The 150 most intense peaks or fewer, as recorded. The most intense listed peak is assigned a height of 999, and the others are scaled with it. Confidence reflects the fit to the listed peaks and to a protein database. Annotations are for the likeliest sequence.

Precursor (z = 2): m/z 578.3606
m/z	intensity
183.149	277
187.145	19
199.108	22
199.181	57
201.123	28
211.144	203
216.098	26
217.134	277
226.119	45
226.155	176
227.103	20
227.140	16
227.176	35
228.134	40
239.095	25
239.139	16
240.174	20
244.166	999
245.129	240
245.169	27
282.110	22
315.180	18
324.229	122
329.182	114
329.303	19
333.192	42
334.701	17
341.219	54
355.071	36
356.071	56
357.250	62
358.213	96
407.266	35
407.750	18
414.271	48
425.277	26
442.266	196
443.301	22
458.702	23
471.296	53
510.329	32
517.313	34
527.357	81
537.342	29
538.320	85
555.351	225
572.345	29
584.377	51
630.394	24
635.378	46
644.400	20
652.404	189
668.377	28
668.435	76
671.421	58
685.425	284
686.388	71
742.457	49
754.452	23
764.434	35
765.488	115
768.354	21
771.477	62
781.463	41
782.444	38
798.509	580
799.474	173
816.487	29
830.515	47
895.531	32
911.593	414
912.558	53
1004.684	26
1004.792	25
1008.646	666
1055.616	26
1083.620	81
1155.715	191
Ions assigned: internal PI-CO (183.149) | internal IL-CO (199.181) | internal PI (211.144) | internal TN (216.098) | a2 (217.134) | y2-H2O (226.155) | y2-NH3 (227.140) | internal IL (227.176) | internal NL (228.134) | y2 (244.166) | b2 (245.129) | y2+i (245.169) | internal PIL (324.229) | internal LTN (329.182) | y6-NH3²⁺ (334.701) | internal NLI (341.219) | y3 (357.250) | b3 (358.213) | internal PILT (425.277) | internal ILTN (442.266) | a4 (443.301) | b4 (471.296) | b5 (572.345) | y5 (584.377) | internal PILTNL (652.404) | b6-H2O (668.377) | y6 (685.425) | b6 (686.388) | a7 (771.477) | b7-H2O (781.463) | b7-NH3 (782.444) | y7 (798.509) | b7 (799.474) | b8-NH3 (895.531) | y8 (911.593) | b8 (912.558) | y9 (1008.646) | prec (1155.715)
Top hit: FPILTNLIPK (99%)
Calculated monoisotopic mass: 1154.7063 Da; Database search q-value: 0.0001; Protein: Midasin (MDN1, Q12019); Location: 474-483; Precursor neutral mass: 1154.707 Da; Order not fixed by the main ion series: P9-K10

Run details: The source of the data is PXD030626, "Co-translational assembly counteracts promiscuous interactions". The sample derives from Saccharomyces cerevisiae. Sample details: material: affinity pull-down eluate. The proteins were cleaved with trypsin. The instrument in this experiment was Orbitrap Fusion Lumos. Fragments with a clear isotope pattern were recalculated as singly charged ions.